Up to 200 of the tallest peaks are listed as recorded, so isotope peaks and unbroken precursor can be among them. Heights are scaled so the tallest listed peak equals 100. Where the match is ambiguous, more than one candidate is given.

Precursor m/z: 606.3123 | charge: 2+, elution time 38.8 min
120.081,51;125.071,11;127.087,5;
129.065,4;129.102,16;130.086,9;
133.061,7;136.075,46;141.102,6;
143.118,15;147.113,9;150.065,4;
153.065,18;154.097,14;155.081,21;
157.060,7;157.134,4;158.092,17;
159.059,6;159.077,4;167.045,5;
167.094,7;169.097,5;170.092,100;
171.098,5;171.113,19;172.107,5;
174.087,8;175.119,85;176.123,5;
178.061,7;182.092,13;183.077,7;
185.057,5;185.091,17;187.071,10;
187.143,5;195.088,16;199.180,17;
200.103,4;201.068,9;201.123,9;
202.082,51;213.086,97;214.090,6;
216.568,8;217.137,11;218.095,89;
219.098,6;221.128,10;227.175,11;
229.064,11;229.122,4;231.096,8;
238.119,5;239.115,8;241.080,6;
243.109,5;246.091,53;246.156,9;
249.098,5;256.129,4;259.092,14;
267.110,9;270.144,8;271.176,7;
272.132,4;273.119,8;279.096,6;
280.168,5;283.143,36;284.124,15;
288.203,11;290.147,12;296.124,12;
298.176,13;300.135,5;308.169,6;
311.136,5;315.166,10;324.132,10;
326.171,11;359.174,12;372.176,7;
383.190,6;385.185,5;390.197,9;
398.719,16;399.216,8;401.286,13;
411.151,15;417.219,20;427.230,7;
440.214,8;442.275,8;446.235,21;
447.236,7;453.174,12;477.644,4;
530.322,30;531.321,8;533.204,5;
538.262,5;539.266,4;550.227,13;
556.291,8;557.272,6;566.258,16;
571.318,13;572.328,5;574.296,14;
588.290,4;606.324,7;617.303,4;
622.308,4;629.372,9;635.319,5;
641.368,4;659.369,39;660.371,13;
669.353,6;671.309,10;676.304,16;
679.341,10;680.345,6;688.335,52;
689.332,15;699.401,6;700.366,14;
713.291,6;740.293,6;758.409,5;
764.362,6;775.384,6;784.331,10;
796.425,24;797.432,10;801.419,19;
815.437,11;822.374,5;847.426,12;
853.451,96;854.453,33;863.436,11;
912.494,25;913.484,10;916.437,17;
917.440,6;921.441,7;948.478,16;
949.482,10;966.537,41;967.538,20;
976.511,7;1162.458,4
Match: NMIGHEELLR
Confidence: high
Modified residues: none | Elemental formula: C51H86N16O16S | Precursor error: -2.3 ppm | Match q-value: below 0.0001 | Observed mass: 1210.610 Da
Marked peaks: 853.451 [y7] | 218.095 [a2] | 175.119 [y1] | 246.091 [b2] | 966.537 [y8] | 659.369 [y5] | 854.453 [y7 M+1] | 796.425 [y6] | 967.538 [y8 M+1] | 158.092 [y1-17] | 398.719 [y6(2+)] | 660.371 [y5 M+1] | 401.286 [y3] | 453.174 [internal GHEE] | 359.174 [b3] | 288.203 [y2] | 229.064 [b2-17] | 797.432 [y6 M+1] | 324.132 [internal GHE] | 372.176 [internal EEL] | 271.176 [y2-17] | 427.230 [y7(2+)] | 219.098 [a2 M+1] | 308.169 [internal IGH] | 176.123 [y1 M+1]

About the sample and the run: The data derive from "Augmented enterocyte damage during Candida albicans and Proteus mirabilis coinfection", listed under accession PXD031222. The study covers Candida albicans and Proteus mirabilis HI4320. Conditions of this sample: strain: HI4320; medium: KBM cell culture medium; treatment: none (unconditioned medium); time: 5 h. Digestion enzyme: trypsin. Acquisition was done on Q Exactive HF.